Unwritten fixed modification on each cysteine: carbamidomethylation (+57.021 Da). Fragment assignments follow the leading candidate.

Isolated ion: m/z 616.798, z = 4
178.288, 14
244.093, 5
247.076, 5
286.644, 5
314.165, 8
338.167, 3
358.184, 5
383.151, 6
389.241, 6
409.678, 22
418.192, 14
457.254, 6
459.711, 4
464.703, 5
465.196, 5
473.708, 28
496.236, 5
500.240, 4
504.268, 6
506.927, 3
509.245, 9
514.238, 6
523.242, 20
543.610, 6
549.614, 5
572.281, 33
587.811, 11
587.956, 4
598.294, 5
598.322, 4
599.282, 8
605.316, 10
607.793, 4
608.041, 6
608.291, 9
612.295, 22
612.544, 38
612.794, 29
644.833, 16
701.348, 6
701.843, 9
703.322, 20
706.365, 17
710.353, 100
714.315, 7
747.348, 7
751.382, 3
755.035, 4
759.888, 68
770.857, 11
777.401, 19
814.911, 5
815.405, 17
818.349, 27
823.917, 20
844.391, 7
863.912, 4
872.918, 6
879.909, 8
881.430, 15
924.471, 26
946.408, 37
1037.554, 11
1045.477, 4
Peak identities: 244.093 (DQ internal), 247.076 (DM internal), 286.644 (b5++), 358.184 (b3), 383.151 (MNH internal), 389.241 (y3), 409.678 (b7++), 457.254 (b4), 464.703 (b8-H2O++), 465.196 (b8-NH3++), 473.708 (b8++), 496.236 (MNHL internal), 504.268 (y4), 506.927 (y13+++), 514.238 (b13+++), 523.242 (b9++), 549.614 (y14+++), 572.281 (b5), 587.811 (y10++), 587.956 (y15+++), 605.316 (y5), 612.295 (prec-H2O++++), 612.544 (prec-NH3++++), 612.794 (prec-NH3++++ iso1), 644.833 (y11++), 701.348 (y12-H2O++), 701.843 (y12-NH3++), 703.322 (b6), 706.365 (y6), 710.353 (y12++), 714.315 (b12++), 755.035 (y19+++), 759.888 (y13++), 770.857 (b13++), 777.401 (y7), 814.911 (y14-H2O++), 815.405 (y14-NH3++), 818.349 (b7), 823.917 (y14++), 844.391 (b14++), 872.918 (y15-NH3++), 879.909 (b15++), 881.430 (y15++), 924.471 (y8), 946.408 (b8), 1037.554 (y9), 1045.477 (b9)
Peptide: SNRVDMDQVMNHLFATTDLEK
Conf.: 99%
Mods: none
Chemical formula: C103H166N30O36S2
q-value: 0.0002
Organism: Escherichia coli
Precursor neutral mass: 2463.163 Da
Residues the ladder does not order: S1-N2, L19-K21

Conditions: The analysed material came from Escherichia coli. The sample: fraction: peptide SEC fraction 8. Protein cleavage by trypsin. Spectra were acquired by HCD fragmentation; the instrument was Orbitrap Fusion Lumos.